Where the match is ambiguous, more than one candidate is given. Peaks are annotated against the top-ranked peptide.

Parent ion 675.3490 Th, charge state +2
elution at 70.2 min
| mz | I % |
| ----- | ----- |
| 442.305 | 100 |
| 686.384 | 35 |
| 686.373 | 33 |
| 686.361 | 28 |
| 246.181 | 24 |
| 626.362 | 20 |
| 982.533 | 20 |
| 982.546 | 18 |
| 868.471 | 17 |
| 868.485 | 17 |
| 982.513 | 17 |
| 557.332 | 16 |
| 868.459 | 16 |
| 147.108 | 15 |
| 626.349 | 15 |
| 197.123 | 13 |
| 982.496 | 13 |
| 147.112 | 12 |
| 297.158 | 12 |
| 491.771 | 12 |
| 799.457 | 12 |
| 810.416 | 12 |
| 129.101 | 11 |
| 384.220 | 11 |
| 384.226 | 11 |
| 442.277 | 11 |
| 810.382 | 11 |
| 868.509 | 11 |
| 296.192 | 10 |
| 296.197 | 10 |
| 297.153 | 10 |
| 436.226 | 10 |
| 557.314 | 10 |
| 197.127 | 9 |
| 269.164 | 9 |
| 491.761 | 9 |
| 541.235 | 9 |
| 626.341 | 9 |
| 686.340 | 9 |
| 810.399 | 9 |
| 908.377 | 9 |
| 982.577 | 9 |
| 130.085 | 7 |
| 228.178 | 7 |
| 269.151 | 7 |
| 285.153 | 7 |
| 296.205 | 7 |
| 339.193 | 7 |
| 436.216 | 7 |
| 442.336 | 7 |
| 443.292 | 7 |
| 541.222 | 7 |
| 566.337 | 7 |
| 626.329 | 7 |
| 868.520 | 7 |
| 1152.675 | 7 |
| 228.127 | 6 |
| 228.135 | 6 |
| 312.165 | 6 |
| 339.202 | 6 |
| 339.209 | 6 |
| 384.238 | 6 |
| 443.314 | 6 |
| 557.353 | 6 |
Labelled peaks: 129.101 (a2); 130.085 (y1-NH3); 147.112 (y1); 246.181 (y2); 296.197 (PVV internal); 384.226 (b4); 442.305 (y4); 491.761 (y9-H3PO4^2+); 557.332 (y5); 566.337 (b6-H3PO4); 626.349 (prec-H3PO4^2+); 686.373 (y6); 799.457 (y7); 810.399 (b8-H3PO4); 868.471 (y8-H3PO4); 908.377 (b8); 982.513 (y9-H3PO4)
Best hit: VGLNS[+79.9663]IEDPVVK
Confidence: confident, 99%
Mods: phosphorylation on S5
Calculated mass: 1348.6639 Da
Intensity explained: 39%
Cleavages seen: 7 of 11
Precursor neutral mass: 1348.683 Da
Order taken from the database: V1-N4, P9-V10

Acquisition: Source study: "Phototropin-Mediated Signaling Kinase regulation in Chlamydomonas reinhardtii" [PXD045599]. The sample derives from Chlamydomonas reinhardtii. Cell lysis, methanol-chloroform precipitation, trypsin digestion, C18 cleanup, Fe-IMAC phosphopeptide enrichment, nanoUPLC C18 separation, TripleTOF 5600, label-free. Protein cleavage by trypsin. Instrument = TripleTOF 5600.